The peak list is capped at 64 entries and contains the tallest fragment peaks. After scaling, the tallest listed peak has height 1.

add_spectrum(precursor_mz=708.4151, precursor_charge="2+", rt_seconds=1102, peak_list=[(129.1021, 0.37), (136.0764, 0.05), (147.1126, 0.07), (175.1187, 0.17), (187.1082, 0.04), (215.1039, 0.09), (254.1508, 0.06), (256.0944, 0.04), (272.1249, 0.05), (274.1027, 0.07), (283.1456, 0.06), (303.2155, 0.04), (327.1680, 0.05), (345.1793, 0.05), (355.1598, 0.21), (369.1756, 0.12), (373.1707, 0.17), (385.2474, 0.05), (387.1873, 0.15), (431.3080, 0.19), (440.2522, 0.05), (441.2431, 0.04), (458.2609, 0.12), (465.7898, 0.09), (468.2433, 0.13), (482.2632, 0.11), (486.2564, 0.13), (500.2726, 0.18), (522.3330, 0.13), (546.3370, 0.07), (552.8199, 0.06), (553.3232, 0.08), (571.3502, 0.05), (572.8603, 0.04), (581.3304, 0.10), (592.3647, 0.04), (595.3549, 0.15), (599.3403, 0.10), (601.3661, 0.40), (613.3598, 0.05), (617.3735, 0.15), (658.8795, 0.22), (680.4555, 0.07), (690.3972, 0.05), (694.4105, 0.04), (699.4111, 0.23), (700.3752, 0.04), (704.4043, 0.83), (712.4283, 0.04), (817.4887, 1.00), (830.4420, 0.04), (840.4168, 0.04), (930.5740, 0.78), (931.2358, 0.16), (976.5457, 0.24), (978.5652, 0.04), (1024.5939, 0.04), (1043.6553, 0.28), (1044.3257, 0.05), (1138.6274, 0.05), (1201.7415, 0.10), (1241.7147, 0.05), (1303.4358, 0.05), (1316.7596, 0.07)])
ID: VDGTLLLSADKKR
P(correct): 99%
Modified residues: none; Error: +0.9 ppm; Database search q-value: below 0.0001; Protein match: Glycoside hydrolase family 31 (Amuc_1008, B2UQU9); Position in protein: 1186-1198; Taxon: Akkermansia muciniphila; Observed mass: 1414.816 Da
Assignments: y1 at 175.12, a2 at 187.11, b2 at 215.10, int. DGT-H2O at 256.09, b3 at 272.12, int. DGT at 274.10, y2 at 303.22, a4 at 345.18, b4-H2O at 355.16, b4 at 373.17, int. GTLL at 385.25, int. DGTL at 387.19, y3 at 431.31, a5 at 458.26, y8^2 at 465.79, b5-H2O at 468.24, b5 at 486.26, y9^2 at 522.33, y4 at 546.34, y10^2 at 572.86, b6-H2O at 581.33, y11-H2O^2 at 592.36, b6 at 599.34, y11^2 at 601.37, y5 at 617.37, y12^2 at 658.88, b7-H2O at 694.41, p-H2O^2 at 699.41, y6 at 704.40, b7 at 712.43, y7 at 817.49, y8 at 930.57, y9 at 1043.66, y11 at 1201.74, b12 at 1241.71, y12 at 1316.76

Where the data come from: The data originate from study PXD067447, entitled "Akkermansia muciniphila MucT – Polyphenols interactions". The sample is from Akkermansia muciniphila ATCC BAA-835. Digestion protease: trypsin. Spectra were recorded on Orbitrap Exploris 480 using HCD fragmentation.